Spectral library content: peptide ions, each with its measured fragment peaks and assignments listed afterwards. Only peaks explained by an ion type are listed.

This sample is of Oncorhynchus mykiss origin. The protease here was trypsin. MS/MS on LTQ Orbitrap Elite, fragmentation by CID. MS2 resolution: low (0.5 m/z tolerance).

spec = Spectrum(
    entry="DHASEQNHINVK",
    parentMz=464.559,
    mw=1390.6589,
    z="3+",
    mz=[235.1, 253.1, 324.2, 426.4, 458.8, 516.8, 534.8, 570.7, 623.4],
    intensity=[5, 20, 6, 23, 100, 4, 16, 67, 14],
    assignment=["b(2)-H2O", "b(2)", "b(3)", "y(11)+++", "precursor-H2O+++", "b(9)++", "y(9)++", "y(10)++", "b(11)++"]
)
Confidence in the match: 99%

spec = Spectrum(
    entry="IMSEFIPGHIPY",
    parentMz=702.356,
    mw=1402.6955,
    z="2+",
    mz=[279.1, 443.1, 461.3, 563.4, 590.3, 608.3, 611.9, 665.4, 683.4, 693.5, 721.4, 796.4, 943.5, 1012.6, 1125.7, 1159.6],
    intensity=[13, 2, 1, 2, 8, 6, 7, 2, 100, 15, 28, 12, 9, 2, 37, 16],
    assignment=["y(2)", "b(4)-H2O", "b(4)", "b(10)++", "b(5)-H2O", "b(5)", "b(11)++", "y(6)-H2O", "y(6)", "precursor-H2O++", "b(6)", "y(7)", "y(8)", "b(9)", "b(10)", "y(10)"]
)
Confidence in the match: 99%

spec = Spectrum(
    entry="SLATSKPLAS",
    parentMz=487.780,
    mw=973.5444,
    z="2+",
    mz=[173.1, 201.2, 355.3, 373.5, 378.9, 387.2, 387.9, 460.1, 478.8, 515.4, 588.4, 602.4, 703.5, 756.6, 774.6, 798.5, 869.6],
    intensity=[8, 10, 1, 4, 4, 5, 2, 3, 100, 4, 4, 11, 16, 2, 36, 3, 9],
    assignment=["a(2)", "b(2)", "b(4)-H2O", "b(4)", "y(8)-H2O++", "y(4)", "y(8)++", "b(5)", "precursor-H2O++", "y(5)", "b(6)", "y(6)", "y(7)", "y(8)-H2O", "y(8)", "b(8)", "b(9)"]
)
Confidence in the match: 99%